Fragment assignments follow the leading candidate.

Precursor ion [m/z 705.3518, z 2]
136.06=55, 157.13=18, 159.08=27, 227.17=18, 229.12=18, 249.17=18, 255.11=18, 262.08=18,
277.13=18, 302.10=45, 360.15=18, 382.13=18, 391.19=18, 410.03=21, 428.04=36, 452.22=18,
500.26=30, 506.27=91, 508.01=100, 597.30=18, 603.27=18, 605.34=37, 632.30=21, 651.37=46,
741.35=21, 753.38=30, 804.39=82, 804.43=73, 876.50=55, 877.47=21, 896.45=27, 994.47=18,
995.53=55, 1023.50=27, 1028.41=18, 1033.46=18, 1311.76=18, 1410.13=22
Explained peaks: 506.27 = y_4; 605.34 = y_5 +V; 896.45 = y_7 +QY; 995.53 = y_8 +V; 302.10 = b_3 +DGE; 391.19 = y_3-H2O
Top candidate: DGEIVQYVPFDK (0.90)
Intensity explained: 22%
Cleavages seen: 5 of 11
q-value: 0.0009
Protein: 1,6-anhydro-N-acetylmuramyl-L-alanine amidase AmpD (ampD, P13016)
Position in protein: 81-92
Taxon: Escherichia coli
Precursor neutral mass: 1408.689 Da
Residues the ladder does not order: D1-E3, Q6-Y7, P9-K12

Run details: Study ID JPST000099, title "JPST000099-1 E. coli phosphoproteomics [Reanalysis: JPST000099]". This sample is of Escherichia coli origin. The sample: extract: phosphopeptide enrichment. Digested with trypsin. Measured on TripleTOF 5600.